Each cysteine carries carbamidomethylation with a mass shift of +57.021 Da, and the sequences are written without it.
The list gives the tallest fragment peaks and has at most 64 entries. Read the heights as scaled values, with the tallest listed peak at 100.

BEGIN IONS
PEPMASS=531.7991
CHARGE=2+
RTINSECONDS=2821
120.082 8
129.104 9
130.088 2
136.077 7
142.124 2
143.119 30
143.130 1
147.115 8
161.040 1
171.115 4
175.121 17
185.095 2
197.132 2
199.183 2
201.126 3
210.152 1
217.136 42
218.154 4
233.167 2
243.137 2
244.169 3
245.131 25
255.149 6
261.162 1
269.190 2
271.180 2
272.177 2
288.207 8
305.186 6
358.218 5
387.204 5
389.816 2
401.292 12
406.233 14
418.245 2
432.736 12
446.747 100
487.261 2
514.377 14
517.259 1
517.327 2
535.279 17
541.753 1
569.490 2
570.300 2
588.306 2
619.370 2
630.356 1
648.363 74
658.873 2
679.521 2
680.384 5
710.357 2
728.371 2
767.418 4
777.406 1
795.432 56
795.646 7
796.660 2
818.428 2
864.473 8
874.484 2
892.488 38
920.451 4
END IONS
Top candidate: GIPFLETSAK
Reliability: 0.70
Alternative assignments: GIPFIETSAK (0.30)
Leucine and isoleucine cannot be told apart here.
Annotation (top candidate): {"y1": 147.115, "y2": 218.154, "y3": 305.186, "y4": 406.233, "y5": 535.279, "y6": 648.363, "y7": 795.432, "y8": 892.488, "y8++": 446.747, "b2": 171.115, "y1-H2O": 129.104, "y1-NH3": 130.088, "y2-NH3": 201.126, "y6-H2O": 630.356, "y8-H2O": 874.484, "a2": 143.119, "internal PF-CO": 217.136, "internal FL-CO": 233.167, "internal LE": 243.137, "internal PF": 245.131, "internal FL": 261.162, "internal IPF": 358.218, "internal PFLE": 487.261, "internal PFLET": 588.306, "imm(F)": 120.082}

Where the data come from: Biological source: Homo sapiens. Fragmentation method: HCD.